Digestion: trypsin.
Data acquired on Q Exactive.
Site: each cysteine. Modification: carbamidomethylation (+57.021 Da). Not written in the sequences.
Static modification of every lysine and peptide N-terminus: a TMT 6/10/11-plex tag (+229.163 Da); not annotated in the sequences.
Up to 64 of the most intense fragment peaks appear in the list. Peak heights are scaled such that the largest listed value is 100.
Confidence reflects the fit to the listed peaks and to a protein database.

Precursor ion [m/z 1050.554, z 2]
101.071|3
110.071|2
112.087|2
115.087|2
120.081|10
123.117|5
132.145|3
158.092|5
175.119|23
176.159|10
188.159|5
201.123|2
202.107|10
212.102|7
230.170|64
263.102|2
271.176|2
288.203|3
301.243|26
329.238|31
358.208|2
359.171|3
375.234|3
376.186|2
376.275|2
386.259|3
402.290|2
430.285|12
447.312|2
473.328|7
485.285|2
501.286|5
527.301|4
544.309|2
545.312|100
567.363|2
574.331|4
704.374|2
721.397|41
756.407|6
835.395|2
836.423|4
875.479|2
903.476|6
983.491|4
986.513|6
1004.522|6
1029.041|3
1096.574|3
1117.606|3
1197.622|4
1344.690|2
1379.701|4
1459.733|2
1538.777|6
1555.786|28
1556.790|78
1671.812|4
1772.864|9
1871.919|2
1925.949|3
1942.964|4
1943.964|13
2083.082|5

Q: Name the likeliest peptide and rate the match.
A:
* VTDPNFTLFDFAQSLR: secure

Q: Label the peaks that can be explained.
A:
101.071,Imm-Q
112.087,Imm-R-NH3
120.081,Imm-F
158.092,y1-NH3+
175.119,y1+
201.123,internal-SL
212.102,internal-PN
230.170,tag ion
263.102,internal-FD
271.176,y2-NH3+
288.203,y2+
301.243,a1+
329.238,b1+
358.208,y3-NH3+
359.171,internal-PNF
375.234,y3+
376.186,internal-LFD
402.290,a2+
430.285,b2+
485.285,y4-H2O+
527.301,b3-H2O+
545.312,b3+
574.331,y5+
704.374,y6-NH3+
721.397,y6+
756.407,b5+
836.423,y7+
875.479,a6+
903.476,b6+
983.491,y8+
986.513,b7-H2O+
1004.522,b7+
1096.574,y9+
1117.606,b8+
1197.622,y10+
1344.690,y11+
1379.701,b10+
1555.786,y13+

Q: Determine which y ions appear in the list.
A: y1, y2, y3, y5, y6, y7, y8, y9, y10, y11 and y13.

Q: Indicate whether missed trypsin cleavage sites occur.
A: None.